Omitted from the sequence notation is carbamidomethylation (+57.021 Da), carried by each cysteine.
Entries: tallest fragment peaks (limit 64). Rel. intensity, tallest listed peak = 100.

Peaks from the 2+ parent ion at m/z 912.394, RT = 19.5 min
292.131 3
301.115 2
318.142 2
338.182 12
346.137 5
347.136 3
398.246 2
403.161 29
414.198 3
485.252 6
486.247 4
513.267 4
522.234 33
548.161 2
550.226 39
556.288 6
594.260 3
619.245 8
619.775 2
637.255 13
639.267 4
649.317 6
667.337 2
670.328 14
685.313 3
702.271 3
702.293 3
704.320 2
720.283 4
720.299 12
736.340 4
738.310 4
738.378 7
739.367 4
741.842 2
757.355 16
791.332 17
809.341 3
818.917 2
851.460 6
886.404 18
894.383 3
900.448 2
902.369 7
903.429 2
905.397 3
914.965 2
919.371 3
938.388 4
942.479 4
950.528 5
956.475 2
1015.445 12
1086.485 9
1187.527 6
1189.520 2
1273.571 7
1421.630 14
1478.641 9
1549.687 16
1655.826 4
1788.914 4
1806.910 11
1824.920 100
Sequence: (pyro)-QYAGFSTAEESNAFYR, confident
Monoisotopic mass: 1822.7798 Da
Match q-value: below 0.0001
From protein: methylmalonyl-CoA mutase (Amuc_1983, B2UNS8)
Residues: 79-94
Organism: Akkermansia muciniphila
Neutral mass: 1822.773 Da
Stretches of unproven order: Q1-Y2, Y15-R16
Peak annotations:
ion	m/z
y2	338.18
y3	485.25
y4	556.29
y5	670.33
y6	757.36
y7	886.40
y8	1015.45
y9	1086.49
y10	1187.53
y10++	594.26
y12	1421.63
y13	1478.64
y14	1549.69
b3	346.14
b4	403.16
b5	550.23
b6	637.26
b7	738.31
b8	809.34
b9	938.39
b6-H2O	619.25
b7-H2O	720.30
b8-H2O	791.33
a3	318.14
a5	522.23

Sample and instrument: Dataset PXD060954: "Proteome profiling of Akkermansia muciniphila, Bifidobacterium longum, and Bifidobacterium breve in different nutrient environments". The biological source of the sample is Akkermansia muciniphila ATCC BAA-835. The sample: strain: ATCC BAA-835; treatment: monoculture; medium: BHI base medium; material: cell pellet; time: 24 h. The enzyme used for digestion was trypsin. Data acquired on timsTOF Pro.